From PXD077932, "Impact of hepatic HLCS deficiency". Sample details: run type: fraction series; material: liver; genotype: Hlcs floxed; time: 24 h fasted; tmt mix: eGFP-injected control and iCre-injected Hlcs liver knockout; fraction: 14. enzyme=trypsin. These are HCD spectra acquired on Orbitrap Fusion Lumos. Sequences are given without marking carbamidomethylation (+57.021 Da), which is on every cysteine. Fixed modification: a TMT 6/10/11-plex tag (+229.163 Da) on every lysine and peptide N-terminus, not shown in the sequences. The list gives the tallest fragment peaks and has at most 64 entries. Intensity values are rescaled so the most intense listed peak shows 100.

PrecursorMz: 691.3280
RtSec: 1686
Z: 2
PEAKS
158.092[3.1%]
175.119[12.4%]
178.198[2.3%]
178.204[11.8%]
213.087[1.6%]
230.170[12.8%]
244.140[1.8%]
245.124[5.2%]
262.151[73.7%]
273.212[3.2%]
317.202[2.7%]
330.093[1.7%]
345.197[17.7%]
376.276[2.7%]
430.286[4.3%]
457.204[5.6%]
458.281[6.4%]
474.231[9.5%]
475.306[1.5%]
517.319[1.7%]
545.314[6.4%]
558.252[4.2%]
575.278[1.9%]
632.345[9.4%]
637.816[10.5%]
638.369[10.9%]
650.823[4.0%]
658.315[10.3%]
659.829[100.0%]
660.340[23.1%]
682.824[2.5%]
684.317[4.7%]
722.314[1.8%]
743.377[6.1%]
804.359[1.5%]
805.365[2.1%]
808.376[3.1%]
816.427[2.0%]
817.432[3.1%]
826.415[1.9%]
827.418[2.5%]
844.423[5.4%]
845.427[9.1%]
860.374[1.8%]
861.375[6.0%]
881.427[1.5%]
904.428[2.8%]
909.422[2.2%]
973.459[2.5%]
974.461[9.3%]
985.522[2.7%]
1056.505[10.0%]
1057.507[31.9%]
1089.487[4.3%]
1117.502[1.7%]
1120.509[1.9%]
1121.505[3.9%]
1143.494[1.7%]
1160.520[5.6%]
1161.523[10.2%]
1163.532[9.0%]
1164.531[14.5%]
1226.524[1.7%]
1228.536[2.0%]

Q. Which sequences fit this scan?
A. DISDM(+15.99)TPDSR, probability 0.99

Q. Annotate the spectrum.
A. [(158.092, "y1-NH3"), (175.119, "y1"), (230.170, "cleaved tag"), (244.140, "y2-H2O"), (245.124, "y2-NH3"), (262.151, "y2"), (317.202, "a1"), (345.197, "b1"), (430.286, "a2"), (457.204, "y4-NH3"), (458.281, "b2"), (474.231, "y4"), (517.319, "a3"), (545.314, "b3"), (558.252, "y5-NH3"), (575.278, "y5"), (632.345, "a4"), (658.315, "y6-CH4SO"), (660.340, "b4"), (722.314, "y6"), (743.377, "b5-CH4SO"), (844.423, "b6-CH4SO"), (860.374, "y8-CH4SO"), (973.459, "y9-CH4SO"), (1056.505, "b8-CH4SO"), (1120.509, "b8")]

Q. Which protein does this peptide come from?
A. Trafficking protein particle complex subunit 12 (Trappc12, Q8K2L8), residues 138 to 147.

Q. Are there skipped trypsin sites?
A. No.

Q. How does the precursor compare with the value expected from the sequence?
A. That is an error of +1.5 ppm, since the calculated m/z is 691.3270.

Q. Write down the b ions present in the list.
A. b1, b2, b3, b4 and b8.